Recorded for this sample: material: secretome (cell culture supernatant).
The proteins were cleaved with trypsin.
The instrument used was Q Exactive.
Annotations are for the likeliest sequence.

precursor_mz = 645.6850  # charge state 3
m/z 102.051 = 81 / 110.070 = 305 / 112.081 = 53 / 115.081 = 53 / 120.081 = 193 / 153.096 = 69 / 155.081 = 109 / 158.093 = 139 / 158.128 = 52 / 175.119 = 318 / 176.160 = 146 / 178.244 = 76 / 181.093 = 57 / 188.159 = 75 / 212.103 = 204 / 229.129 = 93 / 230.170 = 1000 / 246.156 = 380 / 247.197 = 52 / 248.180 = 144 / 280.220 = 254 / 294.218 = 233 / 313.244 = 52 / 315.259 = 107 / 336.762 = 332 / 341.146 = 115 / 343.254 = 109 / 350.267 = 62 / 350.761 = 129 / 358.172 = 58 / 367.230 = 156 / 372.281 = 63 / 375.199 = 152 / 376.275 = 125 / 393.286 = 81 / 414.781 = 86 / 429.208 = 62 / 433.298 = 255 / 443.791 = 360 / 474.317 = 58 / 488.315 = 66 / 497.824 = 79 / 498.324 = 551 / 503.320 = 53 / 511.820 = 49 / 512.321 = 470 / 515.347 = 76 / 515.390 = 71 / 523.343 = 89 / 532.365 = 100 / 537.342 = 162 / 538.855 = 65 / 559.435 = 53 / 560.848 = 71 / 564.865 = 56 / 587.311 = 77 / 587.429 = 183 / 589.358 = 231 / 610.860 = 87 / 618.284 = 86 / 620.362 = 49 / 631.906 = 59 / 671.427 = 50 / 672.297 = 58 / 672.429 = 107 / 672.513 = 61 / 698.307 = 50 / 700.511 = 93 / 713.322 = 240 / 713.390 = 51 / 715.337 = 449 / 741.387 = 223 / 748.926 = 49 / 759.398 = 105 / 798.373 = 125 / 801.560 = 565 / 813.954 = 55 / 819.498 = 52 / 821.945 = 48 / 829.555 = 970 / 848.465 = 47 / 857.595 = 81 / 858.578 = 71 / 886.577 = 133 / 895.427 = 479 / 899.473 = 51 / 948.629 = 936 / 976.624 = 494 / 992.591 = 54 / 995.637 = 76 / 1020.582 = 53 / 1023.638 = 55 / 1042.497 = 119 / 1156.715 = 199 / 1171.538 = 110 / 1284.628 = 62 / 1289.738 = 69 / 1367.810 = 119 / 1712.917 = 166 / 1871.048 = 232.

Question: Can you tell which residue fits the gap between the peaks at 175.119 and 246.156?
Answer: The gap comes to 71.037. The residue that fits is alanine (A), residue mass 71.037.

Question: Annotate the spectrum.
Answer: {"y(1)": 175.119, "y(2)": 246.156, "y(3)": 375.199, "y(5)": 618.284, "y(6)": 715.337, "y(6)²⁺": 358.172, "b(1)": 587.429, "b(1)²⁺": 294.218, "b(2)": 700.511, "b(2)²⁺": 350.761, "b(3)": 829.555, "b(4)": 976.624, "b(5)²⁺": 537.342, "b(6)²⁺": 610.860, "y(1)-NH3": 158.093, "y(2)-NH3": 229.129, "y(6)-NH3": 698.307, "y(7)-CH4SO": 798.373, "y(8)-CH4SO": 895.427, "y(9)-CH4SO": 1042.497, "y(10)-CH4SO": 1171.538, "y(11)-CH4SO": 1284.628, "b(6)-CH4SO": 1156.715, "b(8)-CH4SO": 1367.810, "a(1)": 559.435, "a(2)": 672.513, "a(3)": 801.560, "a(4)": 948.629, "internal-PNE": 341.146, "imm(F)": 120.081, "whole tag": 230.170}

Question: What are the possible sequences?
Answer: [TMT6plex]-K[TMT6plex]IEFPM[Oxidation]PNEEAR
Match confidence: 99%
Alternative assignments: none

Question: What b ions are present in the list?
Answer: b1, b2, b3, b4, b5 and b6.